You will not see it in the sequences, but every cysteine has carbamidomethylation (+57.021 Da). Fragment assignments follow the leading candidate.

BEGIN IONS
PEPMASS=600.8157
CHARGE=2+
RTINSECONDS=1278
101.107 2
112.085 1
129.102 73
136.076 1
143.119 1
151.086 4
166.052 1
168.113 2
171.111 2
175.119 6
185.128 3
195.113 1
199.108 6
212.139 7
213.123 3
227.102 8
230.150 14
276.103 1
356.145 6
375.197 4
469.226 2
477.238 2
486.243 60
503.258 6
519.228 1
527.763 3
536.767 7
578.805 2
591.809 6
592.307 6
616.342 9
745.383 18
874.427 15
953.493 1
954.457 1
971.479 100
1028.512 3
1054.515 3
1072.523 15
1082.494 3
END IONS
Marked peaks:
| m/z | ion |
|---|---|
| 101.107 | a1 |
| 112.085 | Imm-R-NH3 |
| 171.111 | int TP-CO |
| 175.119 | y1 |
| 199.108 | int TP |
| 212.139 | b2-H2O |
| 213.123 | b2-NH3 |
| 227.102 | int PE |
| 230.150 | b2 |
| 356.145 | int PEE |
| 375.197 | y3 |
| 469.226 | int PEEL |
| 477.238 | y8-H2O^2 |
| 486.243 | y8^2 |
| 503.258 | y4 |
| 527.763 | y9-H2O^2 |
| 536.767 | y9^2 |
| 591.809 | prec-H2O^2 |
| 592.307 | prec-H2O^2 isotope |
| 616.342 | y5 |
| 745.383 | y6 |
| 874.427 | y7 |
| 954.457 | y8-NH3 |
| 971.479 | y8 |
| 1054.515 | y9-H2O |
| 1072.523 | y9 |
Match: KTPEELQAER (0.99)
Elemental formula: C50H85N15O19
Monoisotopic mass: 1199.6146 Da
Intensity explained: 76%
Backbone bonds with an ion: 8 of 9
Protein's organism: Homo sapiens

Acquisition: Sample organism: Homo sapiens. Frag. method: HCD.